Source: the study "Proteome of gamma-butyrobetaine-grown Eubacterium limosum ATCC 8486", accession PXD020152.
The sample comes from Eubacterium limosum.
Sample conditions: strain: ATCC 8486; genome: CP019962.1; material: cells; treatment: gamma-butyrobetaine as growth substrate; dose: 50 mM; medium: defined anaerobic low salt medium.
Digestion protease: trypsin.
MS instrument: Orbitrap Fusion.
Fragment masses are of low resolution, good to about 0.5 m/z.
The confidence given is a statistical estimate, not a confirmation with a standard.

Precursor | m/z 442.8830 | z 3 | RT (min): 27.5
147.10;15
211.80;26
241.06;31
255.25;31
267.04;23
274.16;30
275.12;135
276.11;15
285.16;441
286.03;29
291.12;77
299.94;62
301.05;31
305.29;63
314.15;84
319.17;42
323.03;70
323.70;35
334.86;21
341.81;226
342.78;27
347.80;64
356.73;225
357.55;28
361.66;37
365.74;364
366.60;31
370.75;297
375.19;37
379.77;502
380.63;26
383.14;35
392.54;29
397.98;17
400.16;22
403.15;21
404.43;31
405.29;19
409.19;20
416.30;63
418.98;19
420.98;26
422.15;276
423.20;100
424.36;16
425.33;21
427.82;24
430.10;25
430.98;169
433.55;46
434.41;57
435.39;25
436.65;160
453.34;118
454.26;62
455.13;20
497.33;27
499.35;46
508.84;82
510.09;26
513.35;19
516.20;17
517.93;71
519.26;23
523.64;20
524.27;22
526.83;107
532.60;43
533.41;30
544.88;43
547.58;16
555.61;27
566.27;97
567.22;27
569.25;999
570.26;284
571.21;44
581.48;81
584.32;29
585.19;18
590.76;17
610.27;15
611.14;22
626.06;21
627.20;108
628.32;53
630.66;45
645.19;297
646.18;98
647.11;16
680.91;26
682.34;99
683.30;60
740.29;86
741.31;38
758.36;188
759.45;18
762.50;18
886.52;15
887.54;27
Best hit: ERDDEIFFGAK
Chance of being right: 0.99
PTMs: none
Molecular formula: C59H87N15O20
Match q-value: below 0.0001
Observed mass: 1325.627 Da
Order not shown by the fragments: E1-D4, G9-K11
Peak identities: 275.12 -> y3, 422.15 -> y4, 569.25 -> y5, 285.16 -> y5(2+), 682.34 -> y6, 341.81 -> y6(2+), 516.20 -> b4, 645.19 -> b5, 323.03 -> b5(2+), 758.36 -> b6, 379.77 -> b6(2+), 453.34 -> b7(2+), 526.83 -> b8(2+), 383.14 -> b3-H2O, 627.20 -> b5-H2O, 314.15 -> b5-H2O(2+), 740.29 -> b6-H2O, 370.75 -> b6-H2O(2+), 423.20 -> y4 13C, 570.26 -> y5 13C, 628.32 -> b5-H2O 13C, 646.18 -> b5 13C, 741.31 -> b6-H2O 13C, 759.45 -> b6 13C